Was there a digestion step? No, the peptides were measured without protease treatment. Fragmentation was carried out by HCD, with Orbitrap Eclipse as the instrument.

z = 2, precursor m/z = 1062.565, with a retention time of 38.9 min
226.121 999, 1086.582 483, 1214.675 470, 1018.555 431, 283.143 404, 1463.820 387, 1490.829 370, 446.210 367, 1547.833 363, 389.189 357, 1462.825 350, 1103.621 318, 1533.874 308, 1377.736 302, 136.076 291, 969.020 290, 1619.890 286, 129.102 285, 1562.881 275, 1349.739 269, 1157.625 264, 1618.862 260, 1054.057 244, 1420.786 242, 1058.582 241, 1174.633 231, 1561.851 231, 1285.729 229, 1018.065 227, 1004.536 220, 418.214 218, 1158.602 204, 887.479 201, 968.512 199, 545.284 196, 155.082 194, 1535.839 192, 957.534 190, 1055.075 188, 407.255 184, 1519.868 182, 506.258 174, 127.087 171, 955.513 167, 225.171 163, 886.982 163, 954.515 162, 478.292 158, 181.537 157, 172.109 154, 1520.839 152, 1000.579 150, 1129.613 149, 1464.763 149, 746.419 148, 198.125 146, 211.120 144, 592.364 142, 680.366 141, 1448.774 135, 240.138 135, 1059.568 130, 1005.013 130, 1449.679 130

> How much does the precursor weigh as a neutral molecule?
The calculation (m/z − 1.00728) × 2 returns 2123.115 Da.

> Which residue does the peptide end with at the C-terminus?
Residue: alanine (A).

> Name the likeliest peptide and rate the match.
RLHGKTTYEKYLGPQYVA, 99%

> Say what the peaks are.
136.076 [Y immonium] | 283.143 [internal GPQ] | 407.255 [b3] | 592.364 [b5] | 680.366 [b11-H2O^2+] | 886.982 [b15^2+] | 887.479 [b15^2+ M+1] | 957.534 [b8] | 968.512 [b16^2+] | 969.020 [b16^2+ M+1] | 1054.057 [precursor-NH3^2+] | 1058.582 [a9] | 1086.582 [b9] | 1214.675 [b10] | 1349.739 [a11] | 1377.736 [b11] | 1462.825 [a12] | 1463.820 [a12 M+1] | 1490.829 [b12] | 1547.833 [b13]

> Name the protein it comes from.
Lactotransferrin (LTF, P02788), residues 671 to 688.

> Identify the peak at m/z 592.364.
At m/z 592.364: b5, corresponding to the first 5 residues (RLHGK), charge 1+.

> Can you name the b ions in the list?
b3, b5, b8, b9, b10, b11, b12, b13, b15 and b16.